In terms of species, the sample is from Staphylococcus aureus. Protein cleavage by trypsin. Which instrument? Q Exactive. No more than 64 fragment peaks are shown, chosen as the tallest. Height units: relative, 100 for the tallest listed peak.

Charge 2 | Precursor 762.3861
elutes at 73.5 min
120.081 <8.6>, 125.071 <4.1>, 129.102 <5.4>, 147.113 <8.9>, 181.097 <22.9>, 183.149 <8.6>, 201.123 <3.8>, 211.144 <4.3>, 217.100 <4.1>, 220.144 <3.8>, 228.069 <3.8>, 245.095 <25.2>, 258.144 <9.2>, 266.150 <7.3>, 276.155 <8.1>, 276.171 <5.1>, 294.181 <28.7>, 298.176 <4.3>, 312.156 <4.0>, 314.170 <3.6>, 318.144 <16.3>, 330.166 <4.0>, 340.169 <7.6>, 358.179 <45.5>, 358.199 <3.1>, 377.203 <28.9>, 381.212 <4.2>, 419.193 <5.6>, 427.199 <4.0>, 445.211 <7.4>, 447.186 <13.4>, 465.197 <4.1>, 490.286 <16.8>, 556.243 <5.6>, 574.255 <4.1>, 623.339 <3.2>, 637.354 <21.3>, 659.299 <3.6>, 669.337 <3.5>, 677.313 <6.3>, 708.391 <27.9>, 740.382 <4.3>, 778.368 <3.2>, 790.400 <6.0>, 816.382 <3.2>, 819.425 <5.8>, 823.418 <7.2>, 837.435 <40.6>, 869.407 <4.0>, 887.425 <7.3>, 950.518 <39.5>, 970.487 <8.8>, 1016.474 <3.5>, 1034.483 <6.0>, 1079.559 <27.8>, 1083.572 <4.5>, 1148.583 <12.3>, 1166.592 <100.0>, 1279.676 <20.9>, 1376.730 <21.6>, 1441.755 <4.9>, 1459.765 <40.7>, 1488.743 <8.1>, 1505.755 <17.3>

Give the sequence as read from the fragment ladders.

The precursor at m/z 762.3861 with charge 2+ has a neutral mass of 1522.758 Da.

Take water plus a proton (19.018) as the start and read the y series from the C-terminus:
y1 147.113: +128.095 = K
y2 276.155: +129.042 = E
y3 377.203: +101.048 = T
y4 490.286: +113.083 = L/I
y5 637.354: +147.068 = F
y6 708.391: +71.037 = A
y7 837.435: +129.044 = E
y8 950.518: +113.083 = L/I
y9 1079.559: +129.041 = E
y10 1166.592: +87.033 = S
y11 1279.676: +113.084 = L/I
y12 1376.730: +97.054 = P
From the last y ion to the whole peptide (MH+): 147.03 = M(+15.99)

Reading from the N-terminal end, the b series starts at a proton (1.007):
b2 245.095: +244.088 = possibly D + E, or M(+15.99) + P (order not shown)
b3 358.179: +113.084 = L/I
b4 445.211: +87.032 = S
b5 574.255: +129.044 = E
b7 816.382: +242.127 = possibly E + L/I, or K + N (order not shown)
b8 887.425: +71.043 = A
b9 1034.483: +147.058 = F

Match: M[Oxidation]PISELEAFLTEK, calculated mass 1522.759 Da. These steps cannot tell L from I.

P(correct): 0.99
Identified fragments:
m/z 120.081: immonium F
m/z 129.102: y1-18
m/z 147.113: y1
m/z 181.097: b2-64
m/z 183.149: int PI-28
m/z 201.123: int IS
m/z 211.144: int PI
m/z 217.100: a2
m/z 245.095: b2
m/z 258.144: y2-18
m/z 276.155: y2
m/z 294.181: b3-64
m/z 298.176: int PIS
m/z 312.156: int ISE-18
m/z 314.170: int LEA
m/z 330.166: int ISE
m/z 340.169: b3-18
m/z 358.179: b3
m/z 377.203: y3
m/z 381.212: b4-64
m/z 427.199: b4-18
m/z 445.211: b4
m/z 490.286: y4
m/z 556.243: b5-18
m/z 574.255: b5
m/z 623.339: b6-64
m/z 637.354: y5
m/z 708.391: y6
m/z 816.382: b7
m/z 819.425: y7-18
m/z 823.418: b8-64
m/z 837.435: y7
m/z 869.407: b8-18
m/z 887.425: b8
m/z 950.518: y8
m/z 970.487: b9-64
m/z 1016.474: b9-18
m/z 1034.483: b9
m/z 1079.559: y9
m/z 1083.572: b10-64
m/z 1148.583: y10-18
m/z 1166.592: y10
m/z 1279.676: y11
m/z 1376.730: y12